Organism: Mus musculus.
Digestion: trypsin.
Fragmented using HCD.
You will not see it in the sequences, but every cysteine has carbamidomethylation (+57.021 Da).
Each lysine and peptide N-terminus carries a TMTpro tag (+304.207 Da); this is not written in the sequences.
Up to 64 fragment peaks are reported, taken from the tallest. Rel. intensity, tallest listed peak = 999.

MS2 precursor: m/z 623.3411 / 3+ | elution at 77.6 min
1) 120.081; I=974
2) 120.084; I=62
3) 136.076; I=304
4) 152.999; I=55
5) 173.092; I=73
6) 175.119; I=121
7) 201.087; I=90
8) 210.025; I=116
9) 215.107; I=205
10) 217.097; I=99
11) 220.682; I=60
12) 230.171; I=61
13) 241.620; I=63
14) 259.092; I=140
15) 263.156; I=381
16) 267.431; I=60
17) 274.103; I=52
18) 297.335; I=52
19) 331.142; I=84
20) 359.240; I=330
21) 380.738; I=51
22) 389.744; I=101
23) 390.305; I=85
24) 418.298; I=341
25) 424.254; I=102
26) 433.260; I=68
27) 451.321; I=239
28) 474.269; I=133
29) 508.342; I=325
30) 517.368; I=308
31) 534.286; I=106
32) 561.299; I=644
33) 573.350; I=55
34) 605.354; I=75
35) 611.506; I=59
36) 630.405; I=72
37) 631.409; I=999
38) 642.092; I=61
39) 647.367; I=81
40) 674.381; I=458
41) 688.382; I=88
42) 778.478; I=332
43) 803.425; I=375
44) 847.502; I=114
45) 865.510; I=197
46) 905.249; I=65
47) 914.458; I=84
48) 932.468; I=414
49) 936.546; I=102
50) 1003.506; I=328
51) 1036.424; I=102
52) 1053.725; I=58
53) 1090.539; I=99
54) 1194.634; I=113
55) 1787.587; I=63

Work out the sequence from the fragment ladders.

For the precursor at m/z 623.3411 in charge state 3+, the neutral mass is 1867.001 Da.

y ladder, read from the C-terminal end, beginning with water plus a proton (19.018):
y1 175.119: +156.101 = R
y3 359.240: +184.121 = a gap, perhaps A + L/I
y4 474.269: +115.029 = D
y5 561.299: +87.030 = S
y6 674.381: +113.082 = L/I
y7 803.425: +129.044 = E
y8 932.468: +129.043 = E
y9 1003.506: +71.038 = A
y10 1090.539: +87.033 = S
MH+ minus the last y ion: 777.47 = a gap, not read here

The b ions, taken from the N-terminus, build up from a proton (1.007):
b1 418.298: +417.291 = L/I with the terminal +304.21
b2 517.368: +99.070 = V
b3 631.409: +114.041 = N
b4 778.478: +147.069 = F
b5 865.510: +87.032 = S
b6 936.546: +71.036 = A
b8 1194.634: +258.088 = perhaps E + E

Combined: LVNFSAEELSD<184.121>R. These steps give only the mass of each gap. Any L could be I.

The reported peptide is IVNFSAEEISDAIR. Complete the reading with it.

AI weighs 184.121, for the gap of 184.121.
The peptide's calculated mass is 1867.001 Da.

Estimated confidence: 99%
Ions assigned: 120.081: F immonium | 173.092: internal AE-CO | 175.119: y1 | 201.087: internal AE | 259.092: internal EE | 274.103: internal SDA | 359.240: y3 | 390.305: a1 | 418.298: b1 | 474.269: y4 | 517.368: b2 | 561.299: y5 | 631.409: b3 | 674.381: y6 | 778.478: b4 | 803.425: y7 | 847.502: b5-H2O | 865.510: b5 | 914.458: y8-H2O | 932.468: y8 | 936.546: b6 | 1003.506: y9 | 1090.539: y10 | 1194.634: b8